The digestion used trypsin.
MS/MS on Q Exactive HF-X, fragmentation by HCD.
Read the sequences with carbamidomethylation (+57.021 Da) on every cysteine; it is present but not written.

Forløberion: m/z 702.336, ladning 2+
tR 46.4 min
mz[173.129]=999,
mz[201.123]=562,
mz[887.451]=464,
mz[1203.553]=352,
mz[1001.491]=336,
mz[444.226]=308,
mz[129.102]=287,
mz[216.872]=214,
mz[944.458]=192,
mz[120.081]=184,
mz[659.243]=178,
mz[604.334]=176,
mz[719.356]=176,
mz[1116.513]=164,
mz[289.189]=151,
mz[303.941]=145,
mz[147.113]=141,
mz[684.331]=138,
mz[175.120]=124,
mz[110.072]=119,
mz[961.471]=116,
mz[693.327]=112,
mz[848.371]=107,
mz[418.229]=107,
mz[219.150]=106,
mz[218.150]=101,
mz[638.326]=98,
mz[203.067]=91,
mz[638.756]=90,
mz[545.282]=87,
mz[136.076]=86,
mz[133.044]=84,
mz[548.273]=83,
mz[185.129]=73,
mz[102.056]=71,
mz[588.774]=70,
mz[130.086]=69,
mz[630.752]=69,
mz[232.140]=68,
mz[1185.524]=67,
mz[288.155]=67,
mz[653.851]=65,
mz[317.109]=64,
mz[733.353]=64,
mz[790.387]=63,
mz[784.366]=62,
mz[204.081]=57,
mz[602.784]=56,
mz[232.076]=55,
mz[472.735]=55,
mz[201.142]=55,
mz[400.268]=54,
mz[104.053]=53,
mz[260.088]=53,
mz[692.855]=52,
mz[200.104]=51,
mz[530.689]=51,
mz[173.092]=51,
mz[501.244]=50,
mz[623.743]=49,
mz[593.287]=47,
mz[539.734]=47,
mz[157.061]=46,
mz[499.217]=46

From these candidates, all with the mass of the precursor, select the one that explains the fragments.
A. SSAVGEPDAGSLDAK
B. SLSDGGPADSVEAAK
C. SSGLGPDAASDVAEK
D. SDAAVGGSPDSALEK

Chosen: B (SLSDGGPADSVEAAK). For the b and y ions, the match counts are 2 for A, 17 for B, 3 for C and 2 for D.

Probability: 99%
Annotation:
- y1, 147.113
- y2, 218.150
- y3, 289.189
- y4, 418.229
- y6, 604.334
- y7, 719.356
- y8, 790.387
- y9, 887.451
- y9^2+, 444.226
- y10, 944.458
- y10^2+, 472.735
- y11, 1001.491
- y11^2+, 501.244
- y12, 1116.513
- y13, 1203.553
- b2, 201.123
- b3, 288.155
- y1-H2O, 129.102
- y1-NH3, 130.086
- y13-H2O, 1185.524
- b6-H2O, 499.217
- a2, 173.129
- p-H2O^2+, 693.327
- int(SD), 203.067
- int(SDG), 260.088
- int(SDGG), 317.109
- immonium E, 102.056